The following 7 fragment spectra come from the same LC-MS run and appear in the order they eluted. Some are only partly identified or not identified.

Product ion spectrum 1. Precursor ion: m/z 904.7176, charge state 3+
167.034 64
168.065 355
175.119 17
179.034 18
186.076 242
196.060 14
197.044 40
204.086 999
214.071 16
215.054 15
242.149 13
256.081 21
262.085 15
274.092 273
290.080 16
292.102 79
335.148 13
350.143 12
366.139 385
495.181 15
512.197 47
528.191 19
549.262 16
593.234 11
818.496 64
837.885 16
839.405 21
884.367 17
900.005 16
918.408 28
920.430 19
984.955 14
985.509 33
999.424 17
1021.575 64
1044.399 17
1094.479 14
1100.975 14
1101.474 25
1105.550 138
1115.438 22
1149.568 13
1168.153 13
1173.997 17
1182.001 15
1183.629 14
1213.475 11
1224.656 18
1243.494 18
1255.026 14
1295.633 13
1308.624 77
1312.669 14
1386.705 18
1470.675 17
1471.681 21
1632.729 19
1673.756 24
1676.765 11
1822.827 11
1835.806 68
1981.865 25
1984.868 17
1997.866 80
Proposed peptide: not identified

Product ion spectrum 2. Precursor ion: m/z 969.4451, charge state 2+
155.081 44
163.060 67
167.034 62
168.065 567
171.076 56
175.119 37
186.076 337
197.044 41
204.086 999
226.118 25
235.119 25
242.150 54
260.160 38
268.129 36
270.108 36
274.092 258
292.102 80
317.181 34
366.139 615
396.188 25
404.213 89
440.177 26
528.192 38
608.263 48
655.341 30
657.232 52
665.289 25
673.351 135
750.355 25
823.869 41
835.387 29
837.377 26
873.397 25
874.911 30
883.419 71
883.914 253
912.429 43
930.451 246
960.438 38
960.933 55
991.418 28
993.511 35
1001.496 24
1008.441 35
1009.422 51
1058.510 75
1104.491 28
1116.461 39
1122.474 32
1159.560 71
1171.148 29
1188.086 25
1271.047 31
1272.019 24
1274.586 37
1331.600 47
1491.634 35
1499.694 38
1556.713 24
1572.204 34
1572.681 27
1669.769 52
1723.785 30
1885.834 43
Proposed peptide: DGPP(+15.99)GPAGNTGAP(+15.99)GSP(+15.99)GVSGP(+15.99)K (0.75)
Fragment matches:
| m/z | ion |
|---|---|
| 260.16 | y2 |
| 317.18 | y3 |
| 404.21 | y4 |
| 673.35 | y7 |
| 930.45 | y10 |
| 1001.50 | y11 |
| 1058.51 | y12 |
| 1159.56 | y13 |
| 883.42 | y20²⁺ |
| 270.11 | b3 |
| 440.18 | b5 |
| 608.26 | b7 |
| 665.29 | b8 |
| 1008.44 | b12 |
| 242.15 | y2-H2O |
| 655.34 | y7-H2O |
| 874.91 | y20-NH3²⁺ |
| 991.42 | b12-NH3 |
| 960.44 | p-H2O²⁺ |
| 960.93 | p-NH3²⁺ |
| 226.12 | internal-GPA |
| 268.13 | internal-GPP(+15.99) |
| 396.19 | internal-P(+15.99)GPAG |

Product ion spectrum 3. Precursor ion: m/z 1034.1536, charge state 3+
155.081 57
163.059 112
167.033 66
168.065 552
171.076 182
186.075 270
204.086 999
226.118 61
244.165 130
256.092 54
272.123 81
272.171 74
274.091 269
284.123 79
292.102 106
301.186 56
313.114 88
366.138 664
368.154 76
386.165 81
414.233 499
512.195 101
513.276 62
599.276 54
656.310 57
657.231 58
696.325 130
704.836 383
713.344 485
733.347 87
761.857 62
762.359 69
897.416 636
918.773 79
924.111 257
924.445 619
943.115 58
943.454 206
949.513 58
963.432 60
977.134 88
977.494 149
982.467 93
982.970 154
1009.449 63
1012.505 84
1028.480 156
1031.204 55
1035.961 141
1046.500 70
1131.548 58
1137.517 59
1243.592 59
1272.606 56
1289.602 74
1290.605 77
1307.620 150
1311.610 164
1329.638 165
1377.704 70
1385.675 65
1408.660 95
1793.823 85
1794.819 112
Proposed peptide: GDTGP(+15.99)P(+15.99)GPQGLQGLP(+15.99)GTGGPP(+15.99)GENGKP(+15.99)GEP(+15.99)GPK (0.30) or GDTGPP(+15.99)GP(+15.99)QGLQGLP(+15.99)GTGGPP(+15.99)GENGKP(+15.99)GEP(+15.99)GPK (0.10)
Too few site-determining ions to place the modification firmly.
Fragment matches, assuming the first:
| m/z | ion |
|---|---|
| 244.17 | y2 |
| 301.19 | y3 |
| 414.23 | y4 |
| 713.34 | y7 |
| 1012.51 | y10 |
| 1311.61 | y13 |
| 656.31 | y13²⁺ |
| 1408.66 | y14 |
| 704.84 | y14²⁺ |
| 733.35 | y15²⁺ |
| 761.86 | y16²⁺ |
| 1793.82 | y19 |
| 897.42 | y19²⁺ |
| 982.47 | y21²⁺ |
| 1046.50 | y22²⁺ |
| 1131.55 | y24²⁺ |
| 1272.61 | y27²⁺ |
| 943.12 | y30³⁺ |
| 1009.45 | b11 |
| 1137.52 | b12 |
| 1307.62 | b14 |
| 256.09 | b3-H2O |
| 313.11 | b4-H2O |
| 1289.60 | b14-H2O |
| 1028.48 | p-NH3³⁺ |
| 272.12 | internal-TGP(+15.99) |
| 284.12 | internal-GP(+15.99)P(+15.99) |
| 386.17 | internal-P(+15.99)GTGG |
| 599.28 | internal-P(+15.99)GENGK |
| 762.36 | y16²⁺ iso1 |
| 982.97 | y21²⁺ iso1 |
| 1290.61 | b14-H2O iso1 |
| 1794.82 | y19 iso1 |

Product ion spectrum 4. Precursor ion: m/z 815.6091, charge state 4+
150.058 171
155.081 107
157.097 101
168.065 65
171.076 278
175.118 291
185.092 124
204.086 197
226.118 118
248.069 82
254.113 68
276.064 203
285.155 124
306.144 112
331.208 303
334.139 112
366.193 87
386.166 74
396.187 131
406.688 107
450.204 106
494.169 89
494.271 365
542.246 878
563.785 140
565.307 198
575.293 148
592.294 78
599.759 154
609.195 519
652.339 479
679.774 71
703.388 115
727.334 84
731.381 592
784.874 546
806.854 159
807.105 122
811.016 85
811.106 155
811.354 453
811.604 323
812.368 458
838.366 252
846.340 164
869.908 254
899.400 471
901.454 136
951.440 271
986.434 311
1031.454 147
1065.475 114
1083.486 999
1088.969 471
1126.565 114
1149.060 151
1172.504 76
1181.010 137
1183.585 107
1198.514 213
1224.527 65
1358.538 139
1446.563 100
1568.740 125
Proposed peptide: GPP(+15.99)GHLGVP(+15.99)GPQGP(+15.99)SGQP(+15.99)GYC(+57.02)DPSSC(+57.02)SAYGVR (0.65) or GP(+15.99)PGHLGVP(+15.99)GPQGP(+15.99)SGQP(+15.99)GYC(+57.02)DPSSC(+57.02)SAYGVR (0.05)
Too few site-determining ions to place the modification firmly.
Fragment matches, assuming the first:
| m/z | ion |
|---|---|
| 175.12 | y1 |
| 331.21 | y3 |
| 494.27 | y4 |
| 565.31 | y5 |
| 652.34 | y6 |
| 812.37 | y7 |
| 406.69 | y7²⁺ |
| 899.40 | y8 |
| 450.20 | y8²⁺ |
| 986.43 | y9 |
| 1083.49 | y10 |
| 542.25 | y10²⁺ |
| 1198.51 | y11 |
| 599.76 | y11²⁺ |
| 1358.54 | y12 |
| 679.77 | y12²⁺ |
| 846.34 | y15²⁺ |
| 155.08 | b2 |
| 575.29 | b6 |
| 731.38 | b8 |
| 366.19 | b8²⁺ |
| 901.45 | b10 |
| 1126.57 | b12 |
| 563.79 | b12²⁺ |
| 1183.59 | b13 |
| 592.29 | b13²⁺ |
| 1568.74 | b17 |
| 784.87 | b17²⁺ |
| 869.91 | b19²⁺ |
| 951.44 | b20²⁺ |
| 1031.45 | b21²⁺ |
| 1088.97 | b22²⁺ |
| 1181.01 | b24²⁺ |
| 1224.53 | b25²⁺ |
| 1065.48 | y10-H2O |
| 1172.50 | b24-NH3²⁺ |
| 703.39 | a8 |
| 811.11 | p-H2O⁴⁺ |
| 811.35 | p-NH3⁴⁺ |
| 157.10 | internal-GV |
| 171.08 | internal-P(+15.99)G |
| 185.09 | internal-PS |
| 226.12 | internal-PQ |
| 248.07 | internal-SC(+57.02) |
| 276.06 | internal-C(+57.02)D |
| 334.14 | internal-P(+15.99)GY |
| 386.17 | internal-QGP(+15.99)S |
| 396.19 | internal-P(+15.99)GPQ |
| 494.17 | internal-P(+15.99)GYC(+57.02) |
| 609.20 | internal-P(+15.99)GYC(+57.02)D |
| 811.60 | p-NH3⁴⁺ iso1 |

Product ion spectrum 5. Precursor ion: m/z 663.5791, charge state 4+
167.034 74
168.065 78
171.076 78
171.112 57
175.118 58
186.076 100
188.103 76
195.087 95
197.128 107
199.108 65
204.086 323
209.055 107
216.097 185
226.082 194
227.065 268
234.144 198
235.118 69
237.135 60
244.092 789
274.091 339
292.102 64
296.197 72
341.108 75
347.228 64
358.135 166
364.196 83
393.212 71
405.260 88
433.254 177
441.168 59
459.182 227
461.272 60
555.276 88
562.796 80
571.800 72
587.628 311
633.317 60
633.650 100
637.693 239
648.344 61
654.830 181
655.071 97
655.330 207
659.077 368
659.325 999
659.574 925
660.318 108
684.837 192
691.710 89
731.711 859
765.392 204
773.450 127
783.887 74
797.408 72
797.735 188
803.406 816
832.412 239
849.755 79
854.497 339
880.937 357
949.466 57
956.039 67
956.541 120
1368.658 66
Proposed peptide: DQNTPVVHPPPTPGSC(+57.02)GHGGVVNISK (0.90)
Fragment matches:
| m/z | ion |
|---|---|
| 234.14 | y2 |
| 347.23 | y3 |
| 461.27 | y4 |
| 773.45 | y8 |
| 1368.66 | y14 |
| 684.84 | y14²⁺ |
| 783.89 | y16²⁺ |
| 832.41 | y17²⁺ |
| 555.28 | y17³⁺ |
| 880.94 | y18²⁺ |
| 587.63 | y18³⁺ |
| 949.47 | y19²⁺ |
| 633.32 | y19³⁺ |
| 731.71 | y22³⁺ |
| 765.39 | y23³⁺ |
| 803.41 | y24³⁺ |
| 244.09 | b2 |
| 358.14 | b3 |
| 459.18 | b4 |
| 226.08 | b2-H2O |
| 227.07 | b2-NH3 |
| 341.11 | b3-NH3 |
| 441.17 | b4-H2O |
| 216.10 | a2 |
| 659.08 | p-H2O⁴⁺ |
| 659.33 | p-NH3⁴⁺ |
| 171.11 | internal-TP-CO |
| 195.09 | internal-GH |
| 197.13 | internal-PV |
| 199.11 | internal-TP |
| 235.12 | internal-HP |
| 237.14 | internal-VH |
| 296.20 | internal-PVV |
| 393.21 | internal-PPPT |
| 433.25 | internal-PVVH |
| 633.65 | y19³⁺ iso1 |
| 659.57 | p-NH3⁴⁺ iso1 |

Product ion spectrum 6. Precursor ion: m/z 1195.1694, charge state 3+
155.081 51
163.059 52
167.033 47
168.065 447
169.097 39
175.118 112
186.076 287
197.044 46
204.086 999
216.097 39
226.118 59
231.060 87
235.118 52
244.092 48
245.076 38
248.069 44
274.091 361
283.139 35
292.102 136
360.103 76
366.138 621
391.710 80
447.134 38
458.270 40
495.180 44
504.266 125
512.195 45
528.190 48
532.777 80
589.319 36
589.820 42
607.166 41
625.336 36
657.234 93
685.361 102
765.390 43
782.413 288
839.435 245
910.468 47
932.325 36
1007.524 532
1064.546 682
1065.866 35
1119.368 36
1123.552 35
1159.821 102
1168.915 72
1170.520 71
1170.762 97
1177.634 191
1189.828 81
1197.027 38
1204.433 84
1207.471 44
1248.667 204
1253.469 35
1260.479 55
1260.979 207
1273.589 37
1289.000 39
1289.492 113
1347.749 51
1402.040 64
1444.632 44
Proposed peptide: unassigned

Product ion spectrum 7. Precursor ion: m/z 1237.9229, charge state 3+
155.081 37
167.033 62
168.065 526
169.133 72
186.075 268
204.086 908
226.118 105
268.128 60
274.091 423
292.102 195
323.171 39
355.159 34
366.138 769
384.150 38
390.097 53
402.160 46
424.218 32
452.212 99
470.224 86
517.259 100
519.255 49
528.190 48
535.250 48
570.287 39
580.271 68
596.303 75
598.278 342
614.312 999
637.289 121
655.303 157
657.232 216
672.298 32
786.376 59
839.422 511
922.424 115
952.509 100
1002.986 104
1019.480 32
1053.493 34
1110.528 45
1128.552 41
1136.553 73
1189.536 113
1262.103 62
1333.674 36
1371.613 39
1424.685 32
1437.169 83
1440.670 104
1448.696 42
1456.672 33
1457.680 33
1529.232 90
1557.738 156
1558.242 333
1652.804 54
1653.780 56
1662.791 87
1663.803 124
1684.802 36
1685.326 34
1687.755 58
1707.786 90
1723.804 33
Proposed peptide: TGDAGPVGPP(+15.99)GPP(+15.99)GPPGPP(+15.99)GPPSAGFDFSFLPQPP(+15.99)QEK (0.20) or TGDAGPVGPP(+15.99)GPP(+15.99)GPP(+15.99)GPPGPPSAGFDFSFLPQPP(+15.99)QEK (0.10)
Too few site-determining ions to place the modification firmly.
Fragment matches, assuming the first:
| m/z | ion |
|---|---|
| 517.26 | y4 |
| 614.31 | y5 |
| 839.42 | y7 |
| 952.51 | y8 |
| 1333.67 | y11 |
| 1448.70 | y12 |
| 1652.80 | y14 |
| 1723.80 | y15 |
| 1002.99 | y18²⁺ |
| 1136.55 | y21²⁺ |
| 1262.10 | y24²⁺ |
| 1529.23 | y30²⁺ |
| 1557.74 | y31²⁺ |
| 402.16 | b5 |
| 598.28 | b7 |
| 655.30 | b8 |
| 922.42 | b11 |
| 1019.48 | b12 |
| 1189.54 | b14 |
| 1440.67 | b17 |
| 1707.79 | b20 |
| 596.30 | y5-H2O |
| 384.15 | b5-H2O |
| 580.27 | b7-H2O |
| 637.29 | b8-H2O |
| 570.29 | a7 |
| 155.08 | internal-GP |
| 226.12 | internal-PQ |
| 268.13 | internal-GPP(+15.99) |
| 323.17 | internal-PQP |
| 452.21 | internal-P(+15.99)GPPS |
| 519.26 | internal-PP(+15.99)GPPG |
| 535.25 | internal-PP(+15.99)GPP(+15.99)G |
| 1558.24 | y31²⁺ iso1 |

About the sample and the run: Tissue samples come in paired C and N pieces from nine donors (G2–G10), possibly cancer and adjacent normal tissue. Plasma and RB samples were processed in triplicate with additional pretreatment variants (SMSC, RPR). The proteins underwent trypsin digestion. Spectra were acquired by HCD fragmentation.